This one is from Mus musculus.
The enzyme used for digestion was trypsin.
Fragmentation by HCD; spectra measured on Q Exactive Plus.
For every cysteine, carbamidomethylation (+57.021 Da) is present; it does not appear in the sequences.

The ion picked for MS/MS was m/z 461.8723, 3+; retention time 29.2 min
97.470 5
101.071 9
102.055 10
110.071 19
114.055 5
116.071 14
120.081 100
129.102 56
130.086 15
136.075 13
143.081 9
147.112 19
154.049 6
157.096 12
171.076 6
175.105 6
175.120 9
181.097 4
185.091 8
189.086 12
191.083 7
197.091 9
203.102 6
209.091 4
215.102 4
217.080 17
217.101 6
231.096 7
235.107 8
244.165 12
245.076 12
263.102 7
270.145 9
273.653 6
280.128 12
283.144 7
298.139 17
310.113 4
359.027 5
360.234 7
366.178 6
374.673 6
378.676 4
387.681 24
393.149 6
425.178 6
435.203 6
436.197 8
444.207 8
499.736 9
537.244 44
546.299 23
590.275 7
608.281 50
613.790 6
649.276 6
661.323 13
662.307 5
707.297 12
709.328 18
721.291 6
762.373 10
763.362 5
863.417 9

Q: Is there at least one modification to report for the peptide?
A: Yes, report deamidation on N7.

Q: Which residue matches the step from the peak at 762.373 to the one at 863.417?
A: For a gap of 101.044, the match is threonine (T), with residue mass 101.048.

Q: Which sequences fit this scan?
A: FDEETTN(deam)GEGRK
Match probability: 99%

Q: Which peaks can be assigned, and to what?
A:
mz,ion
147.112,y1
360.234,y3
546.299,y5
273.653,y5++
661.323,y6
762.373,y7
863.417,y8
263.102,b2
129.102,y1-H2O
130.086,y1-NH3
235.107,a2
102.055,imm E
120.081,imm F

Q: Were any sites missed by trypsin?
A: 1, namely after R11.

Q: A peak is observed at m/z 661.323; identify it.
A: m/z 661.323: y6, the last 6 residues (NGEGRK), charge 1+.